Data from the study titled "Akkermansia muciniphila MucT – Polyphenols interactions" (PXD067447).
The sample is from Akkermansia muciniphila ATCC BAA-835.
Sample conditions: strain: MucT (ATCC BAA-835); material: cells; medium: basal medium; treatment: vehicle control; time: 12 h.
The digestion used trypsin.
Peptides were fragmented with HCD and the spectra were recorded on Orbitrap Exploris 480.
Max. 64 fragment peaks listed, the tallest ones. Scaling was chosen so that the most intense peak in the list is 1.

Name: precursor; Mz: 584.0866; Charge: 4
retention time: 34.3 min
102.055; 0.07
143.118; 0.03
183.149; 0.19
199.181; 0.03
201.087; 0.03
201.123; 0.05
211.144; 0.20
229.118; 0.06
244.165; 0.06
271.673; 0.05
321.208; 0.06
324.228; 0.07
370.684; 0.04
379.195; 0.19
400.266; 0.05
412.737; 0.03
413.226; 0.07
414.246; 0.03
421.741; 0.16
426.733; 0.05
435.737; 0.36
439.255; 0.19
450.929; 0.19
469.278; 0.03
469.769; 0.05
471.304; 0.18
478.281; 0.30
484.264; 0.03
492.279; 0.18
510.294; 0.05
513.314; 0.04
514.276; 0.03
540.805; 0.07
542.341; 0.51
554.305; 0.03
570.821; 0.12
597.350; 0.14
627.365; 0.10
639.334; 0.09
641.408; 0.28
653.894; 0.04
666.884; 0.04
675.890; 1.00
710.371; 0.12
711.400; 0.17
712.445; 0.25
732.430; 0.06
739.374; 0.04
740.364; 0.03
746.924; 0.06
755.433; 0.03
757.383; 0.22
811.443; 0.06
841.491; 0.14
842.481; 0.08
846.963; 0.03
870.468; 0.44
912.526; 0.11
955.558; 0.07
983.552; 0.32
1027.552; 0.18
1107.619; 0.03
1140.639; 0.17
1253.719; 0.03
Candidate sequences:
* KREVEDLLPLLDAEAVAARPK	99%
Modifications: none | Molecular formula: C103H177N29O32 | Share of listed intensity explained: 88% | Backbone bonds with an ion: 16 of 20 | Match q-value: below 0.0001 | Protein match: Transcription termination/antitermination protein NusG (nusG, B2UQY7) | Residues: 113-133 | Species: Akkermansia muciniphila | Measured neutral mass: 2332.317 Da
Labelled peaks: Imm-E at 102.055 | int(LP-CO) at 183.149 | int(AE) at 201.087 | int(EV-CO) at 201.123 | int(LP) at 211.144 | int(EV) at 229.118 | y2 at 244.165 | y5²⁺ at 271.673 | y6²⁺ at 321.208 | int(LLP) at 324.228 | b6-NH3²⁺ at 370.684 | b6²⁺ at 379.195 | y3 at 400.266 | y8-NH3²⁺ at 412.737 | b3 at 414.246 | b7-H2O²⁺ at 426.733 | b7²⁺ at 435.737 | int(DLLP) at 439.255 | y13³⁺ at 450.929 | y4 at 471.304 | b8²⁺ at 492.279 | int(PLLDA) at 510.294 | b4 at 513.314 | y10²⁺ at 514.276 | b9²⁺ at 540.805 | y5 at 542.341 | y11²⁺ at 570.821 | b10²⁺ at 597.350 | y12²⁺ at 627.365 | int(PLLDAE) at 639.334 | y6 at 641.408 | b11²⁺ at 653.894 | y13-H2O²⁺ at 666.884 | y13²⁺ at 675.890 | b12²⁺ at 711.400 | y7 at 712.445 | y14²⁺ at 732.430 | b6-H2O at 739.374 | b13²⁺ at 746.924 | b6 at 757.383 | b14²⁺ at 811.443 | y8 at 841.491 | b15²⁺ at 846.963 | b7 at 870.468 | y9 at 912.526 | a8 at 955.558 | b8 at 983.552 | y10 at 1027.552 | y11 at 1140.639 | y12 at 1253.719